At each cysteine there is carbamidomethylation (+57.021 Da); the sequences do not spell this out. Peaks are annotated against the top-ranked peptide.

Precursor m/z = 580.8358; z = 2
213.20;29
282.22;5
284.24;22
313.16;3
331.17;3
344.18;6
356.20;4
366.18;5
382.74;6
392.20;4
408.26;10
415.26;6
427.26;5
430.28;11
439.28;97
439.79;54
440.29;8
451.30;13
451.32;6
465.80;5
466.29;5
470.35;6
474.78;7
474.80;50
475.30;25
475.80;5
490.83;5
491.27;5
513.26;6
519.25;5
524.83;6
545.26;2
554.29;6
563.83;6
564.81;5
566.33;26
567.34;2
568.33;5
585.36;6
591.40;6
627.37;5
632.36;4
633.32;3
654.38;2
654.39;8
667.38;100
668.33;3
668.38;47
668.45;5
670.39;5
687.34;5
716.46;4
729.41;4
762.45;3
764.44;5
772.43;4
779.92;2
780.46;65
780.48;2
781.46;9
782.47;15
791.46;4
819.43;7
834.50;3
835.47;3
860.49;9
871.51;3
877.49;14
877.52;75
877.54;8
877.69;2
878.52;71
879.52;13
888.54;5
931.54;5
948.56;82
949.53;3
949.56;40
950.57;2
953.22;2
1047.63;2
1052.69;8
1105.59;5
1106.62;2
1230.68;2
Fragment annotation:
m/z 451.30: y3 +RYI
m/z 566.33: y4 +D
m/z 667.38: y5 +T
m/z 780.46: y6 +L
m/z 877.52: y7 +P
m/z 439.28: y7++
m/z 948.56: y8 +A
m/z 474.80: y8++
m/z 1047.63: y9 +V
m/z 213.20: b2 +IV
m/z 284.24: b3 +A
m/z 762.45: y6-H2O
m/z 860.49: y7-NH3
m/z 430.28: y7-H2O++
m/z 931.54: y8-NH3
m/z 567.34: y4 13C
m/z 668.33: y5 13C
m/z 949.53: y8 13C
Candidate sequences: {"IVAPLTDRYI": "99%"}
Modifications: none | Elemental formula: C54H89N13O15 | Theoretical neutral mass: 1159.6601 Da | Error: -2.6 ppm | Intensity explained: 51% | Bond coverage: 7 of 9 | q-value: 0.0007 | Source protein: Protein YOP1 (YOP1, Q12402) | Observed mass: 1159.657 Da | Residues the ladder does not order: R8-I10

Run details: Sample origin: Saccharomyces cerevisiae. Proteins were subjected to digestion with trypsin. Fragment tolerance: 0.5 m/z.